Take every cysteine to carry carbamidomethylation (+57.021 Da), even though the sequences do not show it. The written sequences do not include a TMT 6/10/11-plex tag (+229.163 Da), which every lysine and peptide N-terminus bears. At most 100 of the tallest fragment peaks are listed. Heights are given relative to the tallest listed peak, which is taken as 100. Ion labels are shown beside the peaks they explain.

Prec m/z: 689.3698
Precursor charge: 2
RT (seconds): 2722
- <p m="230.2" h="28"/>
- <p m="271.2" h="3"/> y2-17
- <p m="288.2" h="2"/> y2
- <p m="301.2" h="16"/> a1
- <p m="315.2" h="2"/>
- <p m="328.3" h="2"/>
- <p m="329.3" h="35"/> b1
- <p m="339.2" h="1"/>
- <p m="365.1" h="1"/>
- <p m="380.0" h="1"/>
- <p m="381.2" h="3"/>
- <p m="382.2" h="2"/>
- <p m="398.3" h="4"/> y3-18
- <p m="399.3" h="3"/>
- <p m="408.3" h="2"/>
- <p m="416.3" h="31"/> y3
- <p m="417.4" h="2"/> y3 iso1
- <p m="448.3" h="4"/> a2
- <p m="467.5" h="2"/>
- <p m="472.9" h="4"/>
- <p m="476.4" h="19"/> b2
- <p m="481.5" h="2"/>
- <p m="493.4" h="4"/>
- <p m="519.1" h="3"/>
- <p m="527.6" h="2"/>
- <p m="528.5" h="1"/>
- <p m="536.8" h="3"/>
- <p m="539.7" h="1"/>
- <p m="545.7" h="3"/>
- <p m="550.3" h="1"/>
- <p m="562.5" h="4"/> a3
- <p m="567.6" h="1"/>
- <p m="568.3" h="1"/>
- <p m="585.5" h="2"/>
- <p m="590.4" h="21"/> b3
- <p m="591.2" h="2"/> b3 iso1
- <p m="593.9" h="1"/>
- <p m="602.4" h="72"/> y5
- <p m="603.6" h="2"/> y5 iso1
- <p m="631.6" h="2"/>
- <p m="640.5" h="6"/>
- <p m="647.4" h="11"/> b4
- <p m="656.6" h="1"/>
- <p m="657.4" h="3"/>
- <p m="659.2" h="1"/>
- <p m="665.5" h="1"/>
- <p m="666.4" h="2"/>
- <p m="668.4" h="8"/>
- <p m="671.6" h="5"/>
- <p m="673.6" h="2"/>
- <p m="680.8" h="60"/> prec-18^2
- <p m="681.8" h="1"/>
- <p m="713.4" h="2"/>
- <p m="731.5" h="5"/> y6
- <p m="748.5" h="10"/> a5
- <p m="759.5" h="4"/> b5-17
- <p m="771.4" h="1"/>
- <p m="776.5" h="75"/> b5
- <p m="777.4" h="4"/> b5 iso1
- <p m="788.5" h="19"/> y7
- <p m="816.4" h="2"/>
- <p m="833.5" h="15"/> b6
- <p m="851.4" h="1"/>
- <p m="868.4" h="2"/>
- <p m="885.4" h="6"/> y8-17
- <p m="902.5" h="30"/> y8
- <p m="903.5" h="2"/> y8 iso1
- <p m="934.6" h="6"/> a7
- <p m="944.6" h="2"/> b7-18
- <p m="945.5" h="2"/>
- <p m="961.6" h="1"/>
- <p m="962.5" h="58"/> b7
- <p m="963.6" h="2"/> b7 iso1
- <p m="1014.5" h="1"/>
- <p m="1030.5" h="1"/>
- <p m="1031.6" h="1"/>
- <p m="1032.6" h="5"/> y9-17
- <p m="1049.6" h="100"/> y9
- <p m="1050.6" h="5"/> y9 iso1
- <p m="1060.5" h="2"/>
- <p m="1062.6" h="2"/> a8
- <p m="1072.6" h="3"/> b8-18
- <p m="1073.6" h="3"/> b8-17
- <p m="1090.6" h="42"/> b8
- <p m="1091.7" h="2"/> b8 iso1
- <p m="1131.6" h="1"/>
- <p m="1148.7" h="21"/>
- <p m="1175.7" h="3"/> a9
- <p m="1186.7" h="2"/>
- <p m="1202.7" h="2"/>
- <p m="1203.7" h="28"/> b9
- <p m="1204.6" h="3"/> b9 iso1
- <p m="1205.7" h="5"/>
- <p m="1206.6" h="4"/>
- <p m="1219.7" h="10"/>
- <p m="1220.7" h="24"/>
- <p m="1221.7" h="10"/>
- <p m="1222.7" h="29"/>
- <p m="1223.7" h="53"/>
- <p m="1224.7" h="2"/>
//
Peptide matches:
1. VFNGEGEQIR, 0.99
Chemical formula: C57[13C]4H97N16[15N]O19
Calculated mass: 1376.7251 Da
Precursor error: -0.1 ppm
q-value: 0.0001
Source protein: Zinc finger protein Helios (IKZF2, Q9UKS7)
Organism: Homo sapiens
Residues whose order the peaks leave open: none

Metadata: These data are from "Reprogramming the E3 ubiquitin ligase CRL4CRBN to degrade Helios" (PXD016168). Species: Homo sapiens. Enzyme used for proteolysis: trypsin. Setup: Orbitrap Fusion Lumos, CID. Expect fragment mass errors of up to 0.5 m/z.